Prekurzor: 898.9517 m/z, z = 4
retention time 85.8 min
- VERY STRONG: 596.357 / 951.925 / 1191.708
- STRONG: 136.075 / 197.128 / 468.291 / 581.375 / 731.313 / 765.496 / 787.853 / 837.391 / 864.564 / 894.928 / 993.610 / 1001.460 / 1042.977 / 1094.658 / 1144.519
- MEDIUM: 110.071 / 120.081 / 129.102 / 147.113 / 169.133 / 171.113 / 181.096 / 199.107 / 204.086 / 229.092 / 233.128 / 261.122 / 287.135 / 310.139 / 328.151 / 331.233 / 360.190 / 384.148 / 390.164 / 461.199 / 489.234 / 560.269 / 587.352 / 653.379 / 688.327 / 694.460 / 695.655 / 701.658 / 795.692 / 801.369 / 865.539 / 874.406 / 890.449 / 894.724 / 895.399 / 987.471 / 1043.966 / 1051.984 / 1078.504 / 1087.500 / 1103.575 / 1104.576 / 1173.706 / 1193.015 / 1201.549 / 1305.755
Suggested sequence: VPYEAGAADSAEYHLVDGGVTANNPTEVAILHAIK (prob. 0.95)
Mods: none
Elemental formula: C159H246N42O53
Theoretical neutral mass: 3591.7845 Da
Precursor mass error: -1.9 ppm
Matched intensity: 80%
Cleavages seen: 23 of 34
Interpreted peaks:
| m/z | ion |
|---|---|
| 1191.708 | y11 |
| 596.357 | y11++ |
| 951.925 | b19++ |
| 765.496 | y7 |
| 1001.460 | b20++ |
| 864.564 | y8 |
| 1042.977 | b21-H2O++ |
| 837.391 | b16++ |
| 993.610 | y9 |
| 197.128 | b2 |
| 468.291 | y4 |
| 787.853 | b15++ |
| 1094.658 | y10 |
| 136.075 | immonium Y |
| 731.313 | b14++ |
| 1144.519 | b23++ |
| 581.375 | y5 |
| 1201.549 | b24++ |
| 489.234 | b4 |
| 694.460 | y6 |
| 390.164 | int. PYE |
| 110.071 | immonium H |
| 169.133 | a2 |
| 1051.984 | b21++ |
| 147.113 | y1 |
| 331.233 | y3 |
| 461.199 | int. PYEA |
| 1087.500 | b22++ |
| 560.269 | b5 |
| 1078.504 | b22-H2O++ |
| 261.122 | int. PY |
| 1305.755 | y12 |
| 1173.706 | y11-H2O |
| 199.107 | int. PT |
| 653.379 | y12++ |
| 587.352 | y11-H2O++ |
| 310.139 | int. PTE-H2O |
| 129.102 | y1-H2O |
| 287.135 | int. TAN |
| 233.128 | int. PY-CO |
| 171.113 | int. VA |
| 181.096 | int. PT-H2O |
| 328.151 | int. PTE |
| 229.092 | int. NN |
| 688.327 | b7 |
| 360.190 | b3 |

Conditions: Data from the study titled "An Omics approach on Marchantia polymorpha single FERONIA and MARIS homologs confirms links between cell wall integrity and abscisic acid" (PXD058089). The specimen is from Marchantia polymorpha. Sample details: run type: fraction series; material: thallus with rhizoids; pooled conditions: Tak-1, Tak-2, Mpfer-1, Mpmri-1; extract: strong cation exchange fractionation; fraction: SCX fraction 8. Digestion protease: trypsin. Setup: Q Exactive Plus, HCD.